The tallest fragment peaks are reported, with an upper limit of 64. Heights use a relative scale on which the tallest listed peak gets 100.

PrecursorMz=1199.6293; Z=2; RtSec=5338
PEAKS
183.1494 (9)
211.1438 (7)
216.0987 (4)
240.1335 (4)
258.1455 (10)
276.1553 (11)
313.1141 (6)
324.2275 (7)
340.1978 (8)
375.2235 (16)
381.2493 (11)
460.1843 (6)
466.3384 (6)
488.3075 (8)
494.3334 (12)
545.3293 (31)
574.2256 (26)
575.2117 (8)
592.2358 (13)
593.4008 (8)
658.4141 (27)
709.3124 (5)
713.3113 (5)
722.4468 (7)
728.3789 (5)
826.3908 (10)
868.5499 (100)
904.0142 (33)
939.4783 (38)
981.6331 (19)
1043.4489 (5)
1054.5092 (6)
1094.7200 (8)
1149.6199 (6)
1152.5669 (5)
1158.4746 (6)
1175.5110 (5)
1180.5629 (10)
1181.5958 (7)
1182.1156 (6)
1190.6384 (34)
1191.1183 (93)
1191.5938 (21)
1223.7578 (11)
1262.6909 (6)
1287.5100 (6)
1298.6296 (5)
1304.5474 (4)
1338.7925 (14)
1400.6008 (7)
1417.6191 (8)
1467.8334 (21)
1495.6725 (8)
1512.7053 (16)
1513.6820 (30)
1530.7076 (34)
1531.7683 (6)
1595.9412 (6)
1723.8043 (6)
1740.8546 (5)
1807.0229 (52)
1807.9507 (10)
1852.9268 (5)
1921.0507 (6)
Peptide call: QSNFDPNKEDELLPILGLVEK [very strong]
Theoretical neutral mass: 2397.2428 Da
Precursor error: +0.5 ppm
Matched intensity: 76%
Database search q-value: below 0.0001
Protein match: aspartyl aminopeptidase (SMACR_08078, A0A8S8ZSI8)
Residues: 214-234
Observed mass: 2397.244 Da
Order not fixed by the main ion series: Q1-S2, N3-D5, P6-K8, P14-I15, E20-K21
Interpreted peaks:
mz,ion
276.1553,y2
375.2235,y3
488.3075,y4
545.3293,y5
658.4141,y6
868.5499,y8
981.6331,y9
1094.7200,y10
1223.7578,y11
1338.7925,y12
1467.8334,y13
1807.0229,y16
904.0142,y16++
216.0987,b2
592.2358,b5
1304.5474,b11
1417.6191,b12
709.3124,b12++
1530.7076,b13
1740.8546,b15
258.1455,y2-H2O
313.1141,b3-NH3
460.1843,b4-NH3
574.2256,b5-H2O
575.2117,b5-NH3
1043.4489,b9-NH3
1158.4746,b10-NH3
1287.5100,b11-NH3
1400.6008,b12-NH3
1512.7053,b13-H2O
1513.6820,b13-NH3
1723.8043,b15-NH3
1191.1183,p-NH3++
183.1494,int(LP-CO)
211.1438,int(LP)
324.2275,int(LLP)
340.1978,int(PNK)
381.2493,int(PILG)
494.3334,int(PILGL)
593.4008,int(PILGLV)
713.3113,int(PNKEDE)

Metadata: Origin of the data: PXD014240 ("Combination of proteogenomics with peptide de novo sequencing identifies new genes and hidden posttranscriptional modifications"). This one is from Sordaria macrospora. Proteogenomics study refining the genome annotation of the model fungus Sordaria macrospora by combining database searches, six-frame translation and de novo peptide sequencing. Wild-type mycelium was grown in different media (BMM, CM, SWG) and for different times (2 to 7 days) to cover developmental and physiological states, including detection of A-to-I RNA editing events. The proteins underwent trypsin digestion.